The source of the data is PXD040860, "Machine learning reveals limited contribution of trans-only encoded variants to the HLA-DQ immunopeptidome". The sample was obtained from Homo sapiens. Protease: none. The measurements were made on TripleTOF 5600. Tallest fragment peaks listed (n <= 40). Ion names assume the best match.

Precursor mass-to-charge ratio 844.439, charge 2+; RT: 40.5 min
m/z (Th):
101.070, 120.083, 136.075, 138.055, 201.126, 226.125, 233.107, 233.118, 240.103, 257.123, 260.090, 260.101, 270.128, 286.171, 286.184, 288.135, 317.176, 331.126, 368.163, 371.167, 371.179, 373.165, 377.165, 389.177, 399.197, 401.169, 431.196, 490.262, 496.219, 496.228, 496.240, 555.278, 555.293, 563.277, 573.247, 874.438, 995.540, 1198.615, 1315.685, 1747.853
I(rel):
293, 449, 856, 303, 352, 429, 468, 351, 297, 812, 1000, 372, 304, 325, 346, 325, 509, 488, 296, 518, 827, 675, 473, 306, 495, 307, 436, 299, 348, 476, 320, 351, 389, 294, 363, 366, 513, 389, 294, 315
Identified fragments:
y2 233.118
y4 377.165
y5 490.262
y10 874.438
b3 286.171
b12 1198.615
b5-H2O 555.293
b10-H2O 995.540
imm Q 101.070
Match: LATWTIQGAANALSGDV
Estimated confidence: good
Mods: none | Molecular formula: C74H118N20O25 | Monoisotopic mass: 1686.8577 Da | Intensity explained: 20% | Backbone bonds with an ion: 5 of 16 | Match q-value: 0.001 | From protein: Transferrin receptor protein 1 (TFRC, P02786) | Measured neutral mass: 1686.863 Da